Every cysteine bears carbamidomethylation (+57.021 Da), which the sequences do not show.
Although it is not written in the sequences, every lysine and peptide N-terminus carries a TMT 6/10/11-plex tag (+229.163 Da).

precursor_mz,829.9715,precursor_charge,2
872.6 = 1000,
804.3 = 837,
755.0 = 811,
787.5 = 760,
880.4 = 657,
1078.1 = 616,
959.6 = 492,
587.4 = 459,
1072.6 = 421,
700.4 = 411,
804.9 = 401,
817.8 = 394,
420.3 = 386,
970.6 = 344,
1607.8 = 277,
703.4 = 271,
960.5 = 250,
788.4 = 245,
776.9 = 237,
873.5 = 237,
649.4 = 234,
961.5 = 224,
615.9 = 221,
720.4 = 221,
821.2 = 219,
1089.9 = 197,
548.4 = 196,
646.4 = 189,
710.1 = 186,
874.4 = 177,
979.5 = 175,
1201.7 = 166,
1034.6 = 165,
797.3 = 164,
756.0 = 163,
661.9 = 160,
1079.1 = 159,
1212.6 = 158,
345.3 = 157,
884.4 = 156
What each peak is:
646.4	y4
872.6	y6
959.6	y7
1072.6	y8
1201.7	y9
345.3	b1
587.4	b3
700.4	b4
787.5	b5
884.4	b6
1212.6	b9
821.2	prec-18(2+)
788.4	b5 iso1
873.5	y6 iso1
960.5	y7 iso1
Top candidate: DIELSPEAQAK
Conf.: 99%
Other candidates: none close
Modified residues: only the fixed ones
Elemental formula: C67[13C]8H125N15[15N]2O24
Intensity explained: 40%
Source protein: Monofunctional C1-tetrahydrofolate synthase, mitochondrial (MTHFD1L, Q6UB35)
Residues: 881-891
Taxon: Homo sapiens
Observed mass: 1657.928 Da
Stretches of unproven order: A8-Q9, A10-K11

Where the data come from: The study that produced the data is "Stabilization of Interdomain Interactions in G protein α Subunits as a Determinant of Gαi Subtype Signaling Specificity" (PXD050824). The sample material stems from Homo sapiens. The digestion used trypsin. Instrument used: Orbitrap Fusion. Fragmentation used: CID. Fragments were measured at unit resolution, so match them within 0.5 m/z.